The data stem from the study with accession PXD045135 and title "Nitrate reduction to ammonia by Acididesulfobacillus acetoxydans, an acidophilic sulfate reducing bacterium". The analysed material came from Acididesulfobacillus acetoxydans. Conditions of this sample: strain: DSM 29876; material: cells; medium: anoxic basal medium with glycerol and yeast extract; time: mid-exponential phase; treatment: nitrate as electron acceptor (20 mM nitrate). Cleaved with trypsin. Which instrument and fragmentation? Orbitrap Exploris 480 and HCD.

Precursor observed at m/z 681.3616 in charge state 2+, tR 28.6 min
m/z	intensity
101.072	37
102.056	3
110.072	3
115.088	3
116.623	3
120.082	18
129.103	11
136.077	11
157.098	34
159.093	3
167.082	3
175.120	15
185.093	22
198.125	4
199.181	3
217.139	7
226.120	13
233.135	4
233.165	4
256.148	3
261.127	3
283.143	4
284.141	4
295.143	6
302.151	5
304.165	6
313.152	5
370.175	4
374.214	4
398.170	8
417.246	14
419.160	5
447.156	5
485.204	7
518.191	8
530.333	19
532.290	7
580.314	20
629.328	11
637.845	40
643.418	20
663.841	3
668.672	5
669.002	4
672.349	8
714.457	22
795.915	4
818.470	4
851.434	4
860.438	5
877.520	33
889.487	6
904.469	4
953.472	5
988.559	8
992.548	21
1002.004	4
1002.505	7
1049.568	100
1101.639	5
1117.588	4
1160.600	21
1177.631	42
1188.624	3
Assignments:
Imm-Q 101.07
Imm-E 102.06
Imm-Y 136.08
a2 157.10
b2-18 167.08
y1 175.12
b2 185.09
int(PQ-28) 198.13
int(PQ) 226.12
int(PQG) 283.14
b3-18 295.14
y2 304.17
b3 313.15
b4 370.18
int(PQGD) 398.17
y3 417.25
b5 485.20
y4 530.33
y10-18^2 580.31
y11-17^2 629.33
y11^2 637.85
y5 643.42
y6 714.46
y7 877.52
y8 992.55
y9 1049.57
y10-17 1160.60
y10 1177.63
Proposed peptides:
1. SPQGDYALLLER (0.99)
Modified residues: none
Formula: C60H96N16O20
Theoretical neutral mass: 1360.6987 Da
Precursor error: +7.3 ppm
Intensity explained: 74%
From protein: M42 glutamyl aminopeptidase protein (DEACI_1929, A0A8S0Y2W0)
Residues: 706-717
Organism: Acididesulfobacillus acetoxydans
Precursor neutral mass: 1360.709 Da
Stretches of unproven order: none